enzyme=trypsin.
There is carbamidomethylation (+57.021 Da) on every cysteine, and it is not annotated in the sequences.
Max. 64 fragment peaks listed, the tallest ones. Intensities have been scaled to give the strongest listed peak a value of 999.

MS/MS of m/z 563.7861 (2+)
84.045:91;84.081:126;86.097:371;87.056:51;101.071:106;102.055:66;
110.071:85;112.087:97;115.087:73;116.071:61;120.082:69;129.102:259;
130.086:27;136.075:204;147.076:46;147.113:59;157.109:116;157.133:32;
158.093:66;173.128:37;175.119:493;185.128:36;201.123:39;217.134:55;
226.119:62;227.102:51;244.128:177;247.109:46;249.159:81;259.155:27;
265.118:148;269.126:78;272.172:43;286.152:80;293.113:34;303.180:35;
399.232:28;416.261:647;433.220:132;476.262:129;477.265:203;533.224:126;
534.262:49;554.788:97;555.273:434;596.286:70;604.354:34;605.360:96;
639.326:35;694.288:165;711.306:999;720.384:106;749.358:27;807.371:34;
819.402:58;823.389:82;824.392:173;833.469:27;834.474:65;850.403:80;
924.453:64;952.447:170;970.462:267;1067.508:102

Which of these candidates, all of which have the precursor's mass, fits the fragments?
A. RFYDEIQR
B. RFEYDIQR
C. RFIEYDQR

Chosen: B (RFEYDIQR).

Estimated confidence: 99%
Fragment ions: immonium E-H2O (84.05), immonium L/I (86.10), immonium Q (101.07), immonium E (102.06), immonium R-NH3 (112.09), immonium F (120.08), immonium Y (136.08), y_1-H2O (157.11), y_1-NH3 (158.09), y_1 (175.12), int(EY-CO) (265.12), y_2-NH3 (286.15), int(EY) (293.11), y_2 (303.18), y_3-NH3 (399.23), y_3 (416.26), b_3 (433.22), precursor-H2O^2+ (554.79), precursor-NH3^2+ (555.27), b_4 (596.29), b_5-NH3 (694.29), b_5 (711.31), b_6-NH3 (807.37), y_6 (823.39), b_6 (824.39), a_7 (924.45), b_7 (952.45), y_7 (970.46)